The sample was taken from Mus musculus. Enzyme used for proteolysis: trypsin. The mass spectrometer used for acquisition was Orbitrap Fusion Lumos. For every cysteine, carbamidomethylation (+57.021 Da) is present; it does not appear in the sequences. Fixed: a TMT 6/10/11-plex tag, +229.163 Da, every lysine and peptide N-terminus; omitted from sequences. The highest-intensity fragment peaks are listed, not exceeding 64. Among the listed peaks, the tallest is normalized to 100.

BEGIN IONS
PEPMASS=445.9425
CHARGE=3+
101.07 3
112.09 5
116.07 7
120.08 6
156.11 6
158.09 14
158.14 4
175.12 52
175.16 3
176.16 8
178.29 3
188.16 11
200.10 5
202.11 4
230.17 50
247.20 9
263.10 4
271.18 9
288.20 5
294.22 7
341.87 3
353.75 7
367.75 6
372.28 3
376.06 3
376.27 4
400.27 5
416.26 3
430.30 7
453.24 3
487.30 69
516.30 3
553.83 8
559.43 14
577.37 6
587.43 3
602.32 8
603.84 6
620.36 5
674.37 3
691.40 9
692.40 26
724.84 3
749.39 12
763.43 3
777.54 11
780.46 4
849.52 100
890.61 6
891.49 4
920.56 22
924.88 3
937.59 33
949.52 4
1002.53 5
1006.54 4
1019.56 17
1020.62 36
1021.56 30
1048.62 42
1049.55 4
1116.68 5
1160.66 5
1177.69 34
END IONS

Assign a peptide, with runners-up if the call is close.
KFDAQLR
Conf.: almost certain, 99%

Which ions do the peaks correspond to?
849.52 is b3, 487.30 is y4, 175.12 is y1, 230.17 is whole tag, 1048.62 is b5, 1020.62 is a5, 920.56 is b4, 559.43 is a1, 158.09 is y1-NH3, 749.39 is y6, 271.18 is y2-NH3, 602.32 is y5, 294.22 is b1²⁺, 120.08 is imm(F), 367.75 is b2²⁺, 112.09 is imm(R-NH3), 288.20 is y2, 200.10 is internal AQ, 263.10 is internal FD, 416.26 is y3, 516.30 is b5-NH3²⁺, 101.07 is imm(Q), 587.43 is b1